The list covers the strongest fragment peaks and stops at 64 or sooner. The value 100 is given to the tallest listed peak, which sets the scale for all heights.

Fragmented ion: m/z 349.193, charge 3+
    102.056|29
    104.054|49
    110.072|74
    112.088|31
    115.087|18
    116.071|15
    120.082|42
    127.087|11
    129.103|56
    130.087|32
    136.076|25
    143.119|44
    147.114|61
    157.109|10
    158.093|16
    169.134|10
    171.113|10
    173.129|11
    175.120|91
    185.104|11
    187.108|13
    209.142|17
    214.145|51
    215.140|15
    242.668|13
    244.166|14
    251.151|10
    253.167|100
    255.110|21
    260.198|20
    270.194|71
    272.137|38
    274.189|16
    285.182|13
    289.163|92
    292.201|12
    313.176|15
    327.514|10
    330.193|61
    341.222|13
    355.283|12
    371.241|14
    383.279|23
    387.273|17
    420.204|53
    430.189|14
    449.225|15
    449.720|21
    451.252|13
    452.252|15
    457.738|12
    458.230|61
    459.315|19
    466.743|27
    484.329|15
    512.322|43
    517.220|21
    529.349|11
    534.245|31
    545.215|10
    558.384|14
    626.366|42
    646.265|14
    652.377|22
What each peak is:
| m/z | ion |
|---|---|
| 175.120 | y1+ +R |
| 289.163 | y2+ +N |
| 420.204 | y3+ +M |
| 534.245 | y4+ +N |
| 466.743 | y7++ +RIE |
| 270.194 | b2+ +IR |
| 383.279 | b3+ +I |
| 512.322 | b4+ +E |
| 626.366 | b5+ +N |
| 157.109 | y1-H2O+ |
| 158.093 | y1-NH3+ |
| 272.137 | y2-NH3+ |
| 517.220 | y4-NH3+ |
| 646.265 | y5-NH3+ |
| 457.738 | y7-H2O++ |
| 458.230 | y7-NH3++ |
| 253.167 | b2-NH3+ |
| 127.087 | b2-NH3++ |
| 355.283 | a3+ |
| 484.329 | a4+ |
| 102.056 | Imm-E |
| 104.054 | Imm-M |
| 112.088 | Imm-R-NH3 |
Interpretation: IRIENMNR
ID confidence: 99%
Modifications: none
Chemical formula: C42H76N16O13S
Calculated mass: 1044.5498 Da
Explained intensity: 50%
Protein: Large ribosomal subunit protein mL62 (MRPL58, Q14197)
Residues: 178-185
Organism: Homo sapiens
Order taken from the database: none

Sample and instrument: Material from Homo sapiens was analysed. Sample details: material: cell line; clinical group: cervical cancer; strain: ME180. Enzyme used for proteolysis: trypsin. Peptides were fragmented with HCD.